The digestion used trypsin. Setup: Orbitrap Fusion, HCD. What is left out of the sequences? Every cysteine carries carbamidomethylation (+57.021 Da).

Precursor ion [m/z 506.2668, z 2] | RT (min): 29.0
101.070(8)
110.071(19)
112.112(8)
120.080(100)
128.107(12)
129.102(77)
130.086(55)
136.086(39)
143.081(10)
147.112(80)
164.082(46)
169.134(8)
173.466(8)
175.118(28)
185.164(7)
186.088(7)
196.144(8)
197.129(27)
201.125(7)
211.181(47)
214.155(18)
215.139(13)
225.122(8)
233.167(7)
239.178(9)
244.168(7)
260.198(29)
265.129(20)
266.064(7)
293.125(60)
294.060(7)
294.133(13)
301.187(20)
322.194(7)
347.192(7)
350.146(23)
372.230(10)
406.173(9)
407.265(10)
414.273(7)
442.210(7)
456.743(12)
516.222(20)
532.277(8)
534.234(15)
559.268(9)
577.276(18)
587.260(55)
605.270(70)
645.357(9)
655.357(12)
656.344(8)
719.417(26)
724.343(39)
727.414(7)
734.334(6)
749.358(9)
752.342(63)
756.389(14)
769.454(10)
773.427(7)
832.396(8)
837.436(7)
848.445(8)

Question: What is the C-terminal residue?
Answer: Lysine [K].

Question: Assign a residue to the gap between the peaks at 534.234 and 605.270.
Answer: The observed gap, 71.036, agrees with the residue mass of alanine (A), 71.037.

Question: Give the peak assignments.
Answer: 110.071 -> imm H, 120.080 -> imm F, 129.102 -> y_1-H2O, 130.086 -> y_1-NH3, 136.086 -> a_1, 147.112 -> y_1, 164.082 -> b_1, 260.198 -> y_2, 265.129 -> a_2, 293.125 -> b_2, 294.133 -> b_6-H2O^2+, 350.146 -> b_3, 407.265 -> y_3, 516.222 -> b_5-H2O, 534.234 -> b_5, 577.276 -> a_6, 587.260 -> b_6-H2O, 605.270 -> b_6, 645.357 -> y_6-NH3, 719.417 -> y_7, 724.343 -> a_7, 734.334 -> b_7-H2O, 752.342 -> b_7, 848.445 -> y_8

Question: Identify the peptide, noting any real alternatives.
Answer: [Delta:H(2)C(2)]-HEGPSAFLK
Certainty: 85%

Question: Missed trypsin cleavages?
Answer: Zero missed sites.

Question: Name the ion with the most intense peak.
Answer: m/z: 120.080 | Ion: imm F | Description: the immonium ion of phenylalanine

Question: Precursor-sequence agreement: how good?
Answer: Theoretical m/z 506.2665; mass error +0.5 ppm.

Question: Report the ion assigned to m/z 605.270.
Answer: That peak, m/z 605.270, is b_6: the first 6 residues (HEGPSA), charge 1+.